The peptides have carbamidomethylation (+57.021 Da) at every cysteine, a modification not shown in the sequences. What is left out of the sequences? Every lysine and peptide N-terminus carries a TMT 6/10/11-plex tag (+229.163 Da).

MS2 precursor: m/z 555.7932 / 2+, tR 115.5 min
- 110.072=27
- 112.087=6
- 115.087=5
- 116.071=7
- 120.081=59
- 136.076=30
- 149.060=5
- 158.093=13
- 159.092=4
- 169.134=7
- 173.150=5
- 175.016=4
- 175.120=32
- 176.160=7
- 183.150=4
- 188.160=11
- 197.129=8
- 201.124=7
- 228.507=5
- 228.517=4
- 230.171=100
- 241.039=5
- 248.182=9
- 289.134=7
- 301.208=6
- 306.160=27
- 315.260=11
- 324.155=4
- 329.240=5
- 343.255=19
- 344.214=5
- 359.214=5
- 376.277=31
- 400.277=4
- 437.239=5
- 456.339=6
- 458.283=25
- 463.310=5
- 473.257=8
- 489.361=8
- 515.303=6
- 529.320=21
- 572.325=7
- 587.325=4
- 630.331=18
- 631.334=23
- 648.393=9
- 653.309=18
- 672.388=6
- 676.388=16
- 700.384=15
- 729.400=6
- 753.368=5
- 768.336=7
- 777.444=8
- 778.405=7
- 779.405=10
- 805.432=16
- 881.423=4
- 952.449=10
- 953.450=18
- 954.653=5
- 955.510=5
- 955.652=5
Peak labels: cleaved tag = 230.171, immonium F = 120.081, y1 = 175.120, y2 = 306.160, b2 = 458.283, b3 = 529.320, b1 = 343.255, y5 = 653.309, b4 = 676.388, b5 = 805.432, y1-NH3 = 158.093, a1 = 315.260, a4 = 648.393, y6 = 768.336, y2-NH3 = 289.134, immonium R-NH3 = 112.087
Plausible peptides:
- LDAFEMR (confidence 0.98)
Mods: only the fixed ones
Source protein: Glucan 1,3-beta-glucosidase I/II (EXG1, P23776)
Residues: 397-403
Organism: Saccharomyces cerevisiae
Neutral mass: 1109.572 Da
Residues whose order the peaks leave open: none

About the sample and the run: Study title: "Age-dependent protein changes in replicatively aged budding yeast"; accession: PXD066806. Sample origin: Saccharomyces cerevisiae. The study asks which nuclear proteins change in abundance in the earliest stages of replicative aging in budding yeast. Nuclei from young daughter cells (about 0-2 generations) and moderately aged mother cells (about 6-7 generations) from mini-chemostat aging devices were compared by TMT proteomics, with 5 biological replicates per group multiplexed together. Proteolytic enzyme: trypsin. Instrument: Q Exactive.